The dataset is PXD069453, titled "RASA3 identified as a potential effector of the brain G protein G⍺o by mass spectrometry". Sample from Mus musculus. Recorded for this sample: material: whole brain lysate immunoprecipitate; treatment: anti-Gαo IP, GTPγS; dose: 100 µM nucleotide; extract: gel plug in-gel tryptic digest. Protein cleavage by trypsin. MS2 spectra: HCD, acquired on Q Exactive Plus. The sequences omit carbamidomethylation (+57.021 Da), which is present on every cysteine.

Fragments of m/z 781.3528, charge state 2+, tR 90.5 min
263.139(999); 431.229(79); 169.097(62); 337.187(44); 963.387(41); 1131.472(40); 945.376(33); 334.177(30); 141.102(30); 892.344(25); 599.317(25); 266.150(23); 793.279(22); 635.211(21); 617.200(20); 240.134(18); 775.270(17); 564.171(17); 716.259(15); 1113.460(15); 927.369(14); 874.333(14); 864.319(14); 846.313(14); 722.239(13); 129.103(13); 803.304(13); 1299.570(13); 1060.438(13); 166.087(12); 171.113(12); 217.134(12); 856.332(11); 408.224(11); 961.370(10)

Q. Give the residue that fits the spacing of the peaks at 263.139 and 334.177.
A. The spacing of 71.038 matches alanine (A), whose residue mass is 71.037.

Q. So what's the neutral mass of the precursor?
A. The expression (m/z − 1.00728) × 2 evaluates to 1560.691 Da.

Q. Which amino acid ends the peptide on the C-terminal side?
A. F = phenylalanine.

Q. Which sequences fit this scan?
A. VASASGGSCDAPAPAPF [0.99]

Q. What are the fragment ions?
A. 263.139 is y2, 431.229 is y4, 169.097 is int AP, 337.187 is int APAP, 963.387 is b11, 1131.472 is b13, 945.376 is b11-H2O, 334.177 is y3, 141.102 is int AP-CO, 892.344 is b10, 599.317 is y6, 266.150 is int PAP, 240.134 is b3-H2O, 1113.460 is b13-H2O, 874.333 is b10-H2O, 1299.570 is b15, 1060.438 is b12, 166.087 is y1, 171.113 is b2

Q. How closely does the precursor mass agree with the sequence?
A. Error in ppm: +2.0 (calculated m/z 781.3512).

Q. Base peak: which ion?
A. It is y2 at m/z 263.139: the last 2 residues (PF), charge 1+.